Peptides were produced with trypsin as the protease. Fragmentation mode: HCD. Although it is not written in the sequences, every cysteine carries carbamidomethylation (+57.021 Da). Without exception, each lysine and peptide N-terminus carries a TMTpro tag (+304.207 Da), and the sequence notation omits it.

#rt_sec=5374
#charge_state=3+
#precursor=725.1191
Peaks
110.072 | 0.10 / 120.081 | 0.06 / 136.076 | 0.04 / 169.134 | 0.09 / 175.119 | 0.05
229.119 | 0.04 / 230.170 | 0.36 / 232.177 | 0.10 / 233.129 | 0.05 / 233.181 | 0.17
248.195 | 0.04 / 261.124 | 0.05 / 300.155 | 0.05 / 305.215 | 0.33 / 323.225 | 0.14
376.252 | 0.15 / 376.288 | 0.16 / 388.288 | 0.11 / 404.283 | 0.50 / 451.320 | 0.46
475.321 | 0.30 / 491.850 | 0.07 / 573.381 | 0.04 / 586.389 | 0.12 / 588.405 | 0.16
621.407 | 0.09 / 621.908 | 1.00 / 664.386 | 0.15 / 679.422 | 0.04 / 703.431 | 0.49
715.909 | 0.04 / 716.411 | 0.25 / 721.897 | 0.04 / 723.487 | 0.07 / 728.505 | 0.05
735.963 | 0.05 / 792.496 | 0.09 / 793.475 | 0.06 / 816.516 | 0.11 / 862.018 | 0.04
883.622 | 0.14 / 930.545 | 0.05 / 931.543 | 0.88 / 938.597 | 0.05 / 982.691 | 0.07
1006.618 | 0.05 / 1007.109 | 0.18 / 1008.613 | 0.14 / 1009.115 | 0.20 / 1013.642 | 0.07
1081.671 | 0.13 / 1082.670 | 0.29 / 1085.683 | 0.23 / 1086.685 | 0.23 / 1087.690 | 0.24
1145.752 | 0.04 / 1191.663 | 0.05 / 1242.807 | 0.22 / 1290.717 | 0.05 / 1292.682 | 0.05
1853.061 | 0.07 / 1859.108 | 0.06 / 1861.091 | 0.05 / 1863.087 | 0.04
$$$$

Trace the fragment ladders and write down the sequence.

A precursor at m/z 725.1191 with charge 3+ means a neutral mass of 2172.335 Da.

y ladder (C-terminus first), start = water + proton (19.018):
y1 451.320: +432.302 = K(+304.21)
y2 883.622: +432.302 = K(+304.21)
y3 982.691: +99.069 = V
y4 1145.752: +163.061 = Y
y5 1242.807: +97.055 = P
Difference between MH+ and the last y ion: 930.54 = residues not identified by this step

b ions, from the N-terminus, starting at a proton (1.007):
b1 404.283: +403.276 = V with the terminal +304.21
b2 475.321: +71.038 = A
b3 588.405: +113.084 = L/I
b4 703.431: +115.026 = D
b5 816.516: +113.085 = L/I
b6 931.543: +115.027 = D
b8 1191.663: +260.120 = tentatively L/I + M(+15.99), or P + Y, order unknown
b9 1290.717: +99.054 = V
Last b -> MH+ - H2O (whole peptide): 864.62 = a gap consistent with K(+304.21) + K(+304.21)

Spectrum assigned to VALDLDPYVKK (calc. 2172.334 Da). The steps do not tell L from I, so the letters chosen there are not shown by the ladders.

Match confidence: 0.99
Peak identities: 136.08 immonium Y | 229.12 int LD | 233.13 int PY-28 | 261.12 int PY | 300.16 int ALD | 305.22 cleaved tag | 376.29 a1 | 404.28 b1 | 451.32 y1 | 475.32 b2 | 491.85 y3^2+ | 573.38 y4^2+ | 588.41 b3 | 621.91 y5^2+ | 679.42 y6^2+ | 703.43 b4 | 735.96 y7^2+ | 792.50 int PYVK | 793.48 y8^2+ | 816.52 b5 | 862.02 b10^2+ | 883.62 y2 | 931.54 b6 | 982.69 y3 | 1145.75 y4 | 1191.66 b8 | 1242.81 y5 | 1290.72 b9